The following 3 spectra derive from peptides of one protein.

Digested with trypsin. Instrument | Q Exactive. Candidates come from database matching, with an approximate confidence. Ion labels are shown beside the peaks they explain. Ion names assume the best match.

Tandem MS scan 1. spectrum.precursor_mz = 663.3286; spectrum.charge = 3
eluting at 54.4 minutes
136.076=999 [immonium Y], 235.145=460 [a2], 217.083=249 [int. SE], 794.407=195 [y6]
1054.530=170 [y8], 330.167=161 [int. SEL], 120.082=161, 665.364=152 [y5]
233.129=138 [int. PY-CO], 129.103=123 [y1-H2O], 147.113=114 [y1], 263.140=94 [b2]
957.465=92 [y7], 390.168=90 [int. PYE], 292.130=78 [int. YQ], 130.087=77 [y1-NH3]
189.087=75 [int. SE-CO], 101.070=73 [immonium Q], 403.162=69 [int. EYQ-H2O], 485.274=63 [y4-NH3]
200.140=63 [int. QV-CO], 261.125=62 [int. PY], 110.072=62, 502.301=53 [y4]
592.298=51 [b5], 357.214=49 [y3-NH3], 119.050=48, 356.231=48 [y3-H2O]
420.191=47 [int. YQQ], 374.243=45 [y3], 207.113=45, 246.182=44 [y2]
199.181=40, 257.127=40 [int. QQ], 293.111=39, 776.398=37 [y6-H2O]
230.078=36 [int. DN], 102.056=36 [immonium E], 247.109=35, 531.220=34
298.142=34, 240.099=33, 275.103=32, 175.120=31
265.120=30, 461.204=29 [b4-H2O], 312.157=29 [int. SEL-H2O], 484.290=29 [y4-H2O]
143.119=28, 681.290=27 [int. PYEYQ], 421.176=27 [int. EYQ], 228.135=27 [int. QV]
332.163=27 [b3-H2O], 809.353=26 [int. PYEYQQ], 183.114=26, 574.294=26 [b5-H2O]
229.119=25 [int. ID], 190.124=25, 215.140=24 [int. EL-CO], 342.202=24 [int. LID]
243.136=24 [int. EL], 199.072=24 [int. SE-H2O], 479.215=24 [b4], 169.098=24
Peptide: YVSELIDNPYEYQQVK [high, 99%]

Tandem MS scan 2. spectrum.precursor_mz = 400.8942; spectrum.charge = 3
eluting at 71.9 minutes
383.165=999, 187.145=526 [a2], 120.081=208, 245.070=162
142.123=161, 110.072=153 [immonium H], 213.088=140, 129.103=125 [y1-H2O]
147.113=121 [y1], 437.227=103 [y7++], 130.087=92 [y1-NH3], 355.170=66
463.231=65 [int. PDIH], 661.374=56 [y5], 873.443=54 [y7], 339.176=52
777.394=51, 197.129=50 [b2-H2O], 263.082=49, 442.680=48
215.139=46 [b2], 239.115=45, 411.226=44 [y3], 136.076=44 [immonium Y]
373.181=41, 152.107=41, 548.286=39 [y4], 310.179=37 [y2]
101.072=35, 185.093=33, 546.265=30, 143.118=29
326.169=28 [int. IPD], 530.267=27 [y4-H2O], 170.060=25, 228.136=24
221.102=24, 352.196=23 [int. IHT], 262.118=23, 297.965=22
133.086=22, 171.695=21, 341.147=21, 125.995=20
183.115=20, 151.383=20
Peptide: LTIPDIHTYK [high, 99%]

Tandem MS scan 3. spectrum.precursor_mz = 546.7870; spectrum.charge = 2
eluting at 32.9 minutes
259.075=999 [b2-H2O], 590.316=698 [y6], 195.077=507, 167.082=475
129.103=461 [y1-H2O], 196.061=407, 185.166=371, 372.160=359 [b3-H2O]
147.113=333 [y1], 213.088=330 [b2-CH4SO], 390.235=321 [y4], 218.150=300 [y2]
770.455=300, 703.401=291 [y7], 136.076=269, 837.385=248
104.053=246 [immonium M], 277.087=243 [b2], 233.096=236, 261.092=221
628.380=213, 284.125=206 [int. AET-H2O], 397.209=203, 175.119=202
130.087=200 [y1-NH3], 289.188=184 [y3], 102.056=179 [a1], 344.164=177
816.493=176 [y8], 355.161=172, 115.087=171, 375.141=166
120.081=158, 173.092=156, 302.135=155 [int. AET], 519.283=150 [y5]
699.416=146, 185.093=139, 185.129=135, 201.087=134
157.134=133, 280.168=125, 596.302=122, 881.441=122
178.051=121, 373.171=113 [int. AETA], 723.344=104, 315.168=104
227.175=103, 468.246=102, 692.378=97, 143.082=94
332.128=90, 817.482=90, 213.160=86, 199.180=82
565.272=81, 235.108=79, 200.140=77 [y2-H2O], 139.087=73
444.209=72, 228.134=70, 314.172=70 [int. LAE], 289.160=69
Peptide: EM[+15.9949]LLAETAAK [high, 99%]

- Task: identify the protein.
  Band 7 domain-containing protein (HMPREF9195_01423, A0AA87NLM6, Treponema medium).

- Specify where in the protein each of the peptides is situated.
  YVSELIDNPYEYQQVK (152-167), LTIPDIHTYK (199-208), EMLLAETAAK (222-231).

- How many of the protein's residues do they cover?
  The peptides include 36 of the 285 residues of the protein (13%).